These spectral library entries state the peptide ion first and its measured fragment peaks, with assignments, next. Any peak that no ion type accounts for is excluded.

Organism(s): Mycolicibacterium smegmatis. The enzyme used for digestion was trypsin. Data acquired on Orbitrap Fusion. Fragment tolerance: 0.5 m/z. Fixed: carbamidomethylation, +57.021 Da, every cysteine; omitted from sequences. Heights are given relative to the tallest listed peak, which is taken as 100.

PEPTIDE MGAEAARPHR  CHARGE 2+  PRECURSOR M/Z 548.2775
175.1 100 y1
189.1 26 b2
260.1 30 b3
354.2 27 y6^2
409.3 58 y3
454.3 15 y8^2
460.3 12 b5
482.7 15 y9^2
619.3 33 y5-NH3
687.3 23 b7
690.4 19 y6-NH3
921.5 35 b9
947.6 13 y9-NH3
ID confidence: 99%

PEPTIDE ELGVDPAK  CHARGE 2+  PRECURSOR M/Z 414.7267
129.2 56 y1-H2O
147.1 30 y1
200.2 6 y2-H2O
215.1 45 a2
218.2 18 y2
225.2 20 b2-H2O
272.1 6 a3
297.2 7 y3-H2O
315.2 100 y3
412.3 4 y4-H2O
430.2 26 y4
586.4 35 y6
587.3 5 y6 iso1
ID confidence: 99%